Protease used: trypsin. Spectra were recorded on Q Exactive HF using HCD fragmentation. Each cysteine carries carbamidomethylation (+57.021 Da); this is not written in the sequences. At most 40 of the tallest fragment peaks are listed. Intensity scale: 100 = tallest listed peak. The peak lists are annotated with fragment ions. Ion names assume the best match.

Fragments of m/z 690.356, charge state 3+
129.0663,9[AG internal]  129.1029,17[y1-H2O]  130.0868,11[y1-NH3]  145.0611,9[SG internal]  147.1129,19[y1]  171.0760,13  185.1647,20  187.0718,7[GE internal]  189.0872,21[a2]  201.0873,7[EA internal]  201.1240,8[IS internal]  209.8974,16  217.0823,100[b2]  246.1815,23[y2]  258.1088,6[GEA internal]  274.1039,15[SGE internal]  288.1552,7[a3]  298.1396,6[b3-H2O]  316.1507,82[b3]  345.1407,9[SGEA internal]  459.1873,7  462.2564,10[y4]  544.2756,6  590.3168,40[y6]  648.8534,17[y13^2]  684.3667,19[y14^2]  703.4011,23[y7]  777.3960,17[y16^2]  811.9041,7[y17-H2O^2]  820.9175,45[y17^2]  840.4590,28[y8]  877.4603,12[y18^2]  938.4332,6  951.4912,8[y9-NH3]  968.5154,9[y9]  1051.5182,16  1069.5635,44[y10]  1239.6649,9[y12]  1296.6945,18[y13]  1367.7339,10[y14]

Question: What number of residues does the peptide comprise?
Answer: Number of residues: 21.

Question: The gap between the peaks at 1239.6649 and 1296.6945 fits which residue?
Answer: gap=57.0296; residue=glycine (G); residue mass=57.0215

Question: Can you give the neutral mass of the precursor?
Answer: The value is 2068.046 Da, the product of (m/z − 1.00728) and 3.

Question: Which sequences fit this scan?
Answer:
1. TDVISGEAGGITQHIGASEVK, secure, 99%